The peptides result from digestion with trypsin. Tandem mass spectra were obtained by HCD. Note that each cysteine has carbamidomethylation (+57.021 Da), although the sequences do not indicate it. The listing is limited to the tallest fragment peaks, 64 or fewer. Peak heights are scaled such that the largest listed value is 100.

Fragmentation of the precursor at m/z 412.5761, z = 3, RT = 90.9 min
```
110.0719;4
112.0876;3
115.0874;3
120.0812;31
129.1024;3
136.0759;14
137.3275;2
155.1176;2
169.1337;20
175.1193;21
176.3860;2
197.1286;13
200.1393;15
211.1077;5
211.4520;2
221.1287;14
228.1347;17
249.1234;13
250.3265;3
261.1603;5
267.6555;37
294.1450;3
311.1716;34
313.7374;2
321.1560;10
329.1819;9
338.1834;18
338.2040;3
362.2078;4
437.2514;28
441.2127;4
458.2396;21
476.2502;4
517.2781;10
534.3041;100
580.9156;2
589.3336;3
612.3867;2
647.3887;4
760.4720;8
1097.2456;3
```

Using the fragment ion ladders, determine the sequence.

Precursor (3+) at m/z 412.5761: neutral mass 1234.706 Da.

y series | from C-terminus | start H2O + H+ (19.018):
y1 175.1193: +156.1015 = R
y2 338.1834: +163.0641 = Y
y3 437.2514: +99.0680 = V
y4 534.3041: +97.0527 = P
y5 647.3887: +113.0846 = L/I
y6 760.4720: +113.0833 = L/I
Last y ion to MH+: 475.24 = an unassigned stretch

For the b series, read from the N-terminus and start from a proton (1.007):
b2 228.1347: +227.1274 = a gap (could be A + R, or L/I + N, or Q + V, in either order)
b3 329.1819: +101.0472 = T
b4 476.2502: +147.0683 = F
b5 589.3336: +113.0834 = L/I

Result: <gap 227.1274>TFLLPVYR, incomplete where a mass is shown. L = Leu or Ile.

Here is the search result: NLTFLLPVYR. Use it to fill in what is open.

The gap of 227.1274 is NL, calculated 227.127.
Peptide mass: 1234.707 Da (calculated).

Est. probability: 99%
Peak labels:
534.3041 y4
267.6555 y4^2
311.1716 b3-H2O
120.0812 immonium F
437.2514 y3
175.1193 y1
458.2396 b4-H2O
169.1337 internal-PV-CO
338.1834 y2
228.1347 b2
200.1393 a2
221.1287 internal-TF-CO
136.0759 immonium Y
249.1234 internal-TF
197.1286 internal-PV
321.1560 y2-NH3
517.2781 y4-NH3
329.1819 b3
760.4720 y6
211.1077 b2-NH3
261.1603 internal-FL
647.3887 y5
476.2502 b4
362.2078 internal-LTF
589.3336 b5
112.0876 immonium R-NH3